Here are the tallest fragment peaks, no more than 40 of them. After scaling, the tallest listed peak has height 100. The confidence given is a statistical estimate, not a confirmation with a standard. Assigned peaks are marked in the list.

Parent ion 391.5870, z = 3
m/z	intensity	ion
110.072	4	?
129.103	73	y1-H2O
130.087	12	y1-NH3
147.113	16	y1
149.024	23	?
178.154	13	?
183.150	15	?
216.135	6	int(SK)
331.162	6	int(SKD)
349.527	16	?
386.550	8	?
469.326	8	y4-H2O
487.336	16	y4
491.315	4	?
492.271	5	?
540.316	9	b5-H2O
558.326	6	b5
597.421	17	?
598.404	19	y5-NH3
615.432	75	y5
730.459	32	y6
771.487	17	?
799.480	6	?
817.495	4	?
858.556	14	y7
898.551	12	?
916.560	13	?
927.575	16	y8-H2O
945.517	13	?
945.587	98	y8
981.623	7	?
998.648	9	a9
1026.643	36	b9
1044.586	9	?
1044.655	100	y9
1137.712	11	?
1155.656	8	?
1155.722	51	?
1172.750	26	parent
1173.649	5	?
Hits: {"KVSKDKRALK": "99%"}
PTMs: none | Calculated mass: 1171.7401 Da | Matched intensity: 69% | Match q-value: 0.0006 | Species: Homo sapiens

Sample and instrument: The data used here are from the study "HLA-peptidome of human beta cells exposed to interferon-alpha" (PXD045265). Source organism: Homo sapiens. Sample conditions: strain: ECN90 beta-cell line; material: pancreatic beta cells; treatment: interferon-alpha; fraction: odd HPLC fractions pool. The workflow contained no protease digestion step. MS instrument: Q Exactive HF.